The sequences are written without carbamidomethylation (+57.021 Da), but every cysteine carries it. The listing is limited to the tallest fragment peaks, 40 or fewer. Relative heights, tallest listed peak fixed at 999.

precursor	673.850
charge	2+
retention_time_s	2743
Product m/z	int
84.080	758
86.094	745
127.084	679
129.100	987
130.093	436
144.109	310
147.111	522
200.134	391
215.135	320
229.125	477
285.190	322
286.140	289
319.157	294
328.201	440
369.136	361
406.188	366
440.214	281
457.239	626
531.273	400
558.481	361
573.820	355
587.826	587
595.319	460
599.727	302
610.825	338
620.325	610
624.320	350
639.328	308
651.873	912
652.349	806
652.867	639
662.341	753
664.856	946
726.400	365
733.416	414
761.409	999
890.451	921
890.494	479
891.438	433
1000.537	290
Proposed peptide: GDLK[+43.0058]EVSEEVAK
ID confidence: good
Modified residues: carbamylation on K4 | Formula: C56H95N15O23 | Calculated mass: 1345.6725 Da | Explained intensity: 33% | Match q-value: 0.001 | Protein match: 60S acidic ribosomal protein P0 (L484_026391, W9R644) | Neutral mass: 1345.685 Da
Ion assignments:
84.080	K-NH3 immonium
86.094	L/I immonium
147.111	y1
286.140	b3
440.214	b4-NH3
457.239	b4
531.273	y9^2
587.826	y10^2
662.341	y6
761.409	y7
890.451	y8

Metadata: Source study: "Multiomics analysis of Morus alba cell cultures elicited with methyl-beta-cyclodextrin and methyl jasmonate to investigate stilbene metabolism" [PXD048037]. Organism of origin: Morus alba. Conditions of this sample: material: suspension culture cells; extract: total protein, phenol extraction, tryptic digest. Enzyme used for proteolysis: trypsin. Fragmentation by CID; spectra measured on 6550 iFunnel Q-TOF LC/MS.